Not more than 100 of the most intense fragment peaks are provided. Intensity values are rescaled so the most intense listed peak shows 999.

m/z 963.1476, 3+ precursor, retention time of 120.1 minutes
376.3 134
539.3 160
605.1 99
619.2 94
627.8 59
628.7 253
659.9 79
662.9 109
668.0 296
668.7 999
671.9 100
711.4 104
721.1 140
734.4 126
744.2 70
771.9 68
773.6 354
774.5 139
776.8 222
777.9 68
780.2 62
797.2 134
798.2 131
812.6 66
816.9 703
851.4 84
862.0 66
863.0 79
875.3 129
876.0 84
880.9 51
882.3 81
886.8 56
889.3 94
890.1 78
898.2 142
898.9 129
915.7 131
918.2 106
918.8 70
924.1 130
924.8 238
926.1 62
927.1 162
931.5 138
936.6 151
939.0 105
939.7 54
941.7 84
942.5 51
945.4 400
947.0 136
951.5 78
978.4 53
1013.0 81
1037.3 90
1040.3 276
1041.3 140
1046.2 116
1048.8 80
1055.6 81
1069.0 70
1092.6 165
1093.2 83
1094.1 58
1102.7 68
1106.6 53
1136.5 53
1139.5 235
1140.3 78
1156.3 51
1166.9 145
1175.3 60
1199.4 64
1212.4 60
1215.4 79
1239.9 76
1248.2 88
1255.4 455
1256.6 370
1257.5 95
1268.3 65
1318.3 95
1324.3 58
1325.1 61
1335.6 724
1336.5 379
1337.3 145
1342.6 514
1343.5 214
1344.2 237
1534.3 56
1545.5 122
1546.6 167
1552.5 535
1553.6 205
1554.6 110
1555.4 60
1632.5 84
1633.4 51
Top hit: (+229.16)-DIFEEDNYSPIPVVNEEEYK(+229.16) (99%)
Modified residues: a TMT 6/10/11-plex tag on the N-terminus and a TMT 6/10/11-plex tag on K20
Precursor mass error: -0.2 ppm
Source protein: Exocyst complex component 6 (EXOC6, Q8TAG9)
Position in protein: 438-457
Organism: Homo sapiens
Measured neutral mass: 2886.421 Da
Residues the ladder does not order: D1-I2, P10-I11, P12-V13, N15-E16
Fragment annotation:
ion	m/z
y1	376.3
y2	539.3
b3	605.1
y9 2+ or y3	668.7
b10-H2O 2+	711.4
b4	734.4
y11 2+	773.6
b11 2+	776.8
y4	797.2
y12 2+	816.9
b13 2+	875.3
y13 2+	898.9
b14-H2O 2+	915.7
b14 2+	924.8
b6	978.4
y15 2+	1013.0
y6	1040.3
y6 isotope	1041.3
b16 2+	1046.2
b7	1092.6
y7	1139.5
y7 isotope	1140.3
y18 2+	1215.4
b8	1255.4
y9	1335.6
y9 isotope	1336.5
b9	1342.6
b9 isotope	1343.5
b11	1552.5
b11 isotope	1553.6

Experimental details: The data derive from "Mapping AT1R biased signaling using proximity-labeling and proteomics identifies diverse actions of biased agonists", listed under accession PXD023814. Sample origin: Homo sapiens. Sample conditions: material: cells (streptavidin-enriched proximity-labeled proteins); genotype: doxycycline-inducible AT1R-APEX overexpression; extract: biotin-streptavidin enrichment; method: TMT multiplexed labeling, Orbitrap. Protease: trypsin. Fragmentation type: CID. Fragment masses are of low resolution, good to about 0.5 m/z.